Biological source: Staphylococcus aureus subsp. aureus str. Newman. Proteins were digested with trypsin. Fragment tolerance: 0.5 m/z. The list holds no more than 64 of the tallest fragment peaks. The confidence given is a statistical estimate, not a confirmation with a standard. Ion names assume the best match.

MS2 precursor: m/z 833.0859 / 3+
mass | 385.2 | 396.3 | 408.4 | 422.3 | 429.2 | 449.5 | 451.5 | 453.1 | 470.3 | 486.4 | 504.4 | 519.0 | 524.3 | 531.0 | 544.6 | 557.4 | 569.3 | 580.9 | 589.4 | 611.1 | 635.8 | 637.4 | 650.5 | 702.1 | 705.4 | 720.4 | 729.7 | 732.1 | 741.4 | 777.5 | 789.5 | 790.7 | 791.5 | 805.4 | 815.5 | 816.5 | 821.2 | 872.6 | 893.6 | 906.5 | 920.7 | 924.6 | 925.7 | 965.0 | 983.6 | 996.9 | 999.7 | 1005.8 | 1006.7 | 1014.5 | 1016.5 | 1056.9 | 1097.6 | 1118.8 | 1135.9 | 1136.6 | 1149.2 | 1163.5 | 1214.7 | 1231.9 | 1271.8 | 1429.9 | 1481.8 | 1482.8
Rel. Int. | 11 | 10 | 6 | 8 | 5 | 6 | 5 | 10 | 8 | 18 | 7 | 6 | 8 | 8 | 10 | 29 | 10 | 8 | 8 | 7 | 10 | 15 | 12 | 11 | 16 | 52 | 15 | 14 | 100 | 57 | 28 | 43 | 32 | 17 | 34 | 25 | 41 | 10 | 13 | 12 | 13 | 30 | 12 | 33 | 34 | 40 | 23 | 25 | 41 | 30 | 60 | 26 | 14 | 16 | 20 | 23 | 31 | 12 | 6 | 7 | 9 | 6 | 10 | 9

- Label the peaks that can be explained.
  {"385.2": "y3 +SLR(+10)", "486.4": "y4 +T", "557.4": "y5 +A", "720.4": "y6 +Y", "777.5": "y7 +G", "924.6": "y8 +F", "1271.8": "y11 +SEM", "1481.8": "y13 +PL", "741.4": "y13++", "790.7": "y14++ +V", "872.6": "y15++ +Y", "965.0": "y17++ +NA", "1014.5": "y18++ +V", "1163.5": "y21++ +AQV", "470.3": "b5", "569.3": "b6 +V", "1016.5": "b10", "1006.7": "b19++", "906.5": "y8-H2O", "925.7": "y8 isotope", "1482.8": "y13 isotope"}

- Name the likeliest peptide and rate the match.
  GNAQVVNAYVPLSEMFGYATSLR(+10)
How sure: 0.99
Lower-ranked matches: none close

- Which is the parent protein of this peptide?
  Elongation factor G (fusA, P68790), residues 637 to 659; it is shared, with other genes numbering 1.